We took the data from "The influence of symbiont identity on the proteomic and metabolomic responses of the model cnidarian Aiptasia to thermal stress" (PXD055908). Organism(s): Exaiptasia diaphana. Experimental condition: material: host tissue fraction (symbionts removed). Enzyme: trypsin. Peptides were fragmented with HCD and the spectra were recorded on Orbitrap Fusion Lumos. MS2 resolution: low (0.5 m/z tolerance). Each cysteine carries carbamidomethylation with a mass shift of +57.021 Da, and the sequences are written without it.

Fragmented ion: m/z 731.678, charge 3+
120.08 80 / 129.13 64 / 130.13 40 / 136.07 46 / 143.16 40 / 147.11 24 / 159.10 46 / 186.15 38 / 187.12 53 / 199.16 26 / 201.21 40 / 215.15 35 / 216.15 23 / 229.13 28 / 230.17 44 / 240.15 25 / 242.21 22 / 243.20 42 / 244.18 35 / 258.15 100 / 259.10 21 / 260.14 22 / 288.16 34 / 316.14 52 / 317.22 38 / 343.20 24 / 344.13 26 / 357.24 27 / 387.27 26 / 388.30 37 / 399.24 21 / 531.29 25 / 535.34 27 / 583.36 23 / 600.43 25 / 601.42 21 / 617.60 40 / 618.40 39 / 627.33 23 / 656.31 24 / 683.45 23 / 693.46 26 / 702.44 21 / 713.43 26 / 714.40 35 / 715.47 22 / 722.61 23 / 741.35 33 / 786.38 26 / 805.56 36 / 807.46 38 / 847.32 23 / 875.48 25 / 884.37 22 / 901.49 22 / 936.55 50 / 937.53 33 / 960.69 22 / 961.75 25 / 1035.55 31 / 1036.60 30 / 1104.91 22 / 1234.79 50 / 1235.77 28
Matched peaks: 260.14 [y2], 317.22 [y3], 388.30 [y4], 535.34 [y5], 693.46 [y7], 807.46 [y8], 936.55 [y9], 1035.55 [y10], 258.15 [b2], 357.24 [b3], 600.43 [b5], 786.38 [b6], 901.49 [b7], 242.21 [y2-H2O], 240.15 [b2-H2O], 583.36 [b5-NH3], 884.37 [b7-NH3], 230.17 [a2], 120.08 [imm(F)], 159.10 [imm(W)], 937.53 [y9 iso1]
Best hit: AWVENWDEQVENGTFAGKI
Confidence: secure, 99%
Other candidates: nothing close
PTMs: none
Formula: C99H141N25O32
Cleavages seen: 13 of 18
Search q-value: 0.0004
Observed mass: 2192.012 Da
Order taken from the database: A1-W2, E4-N5, E8-Q9, G13-T14, K18-I19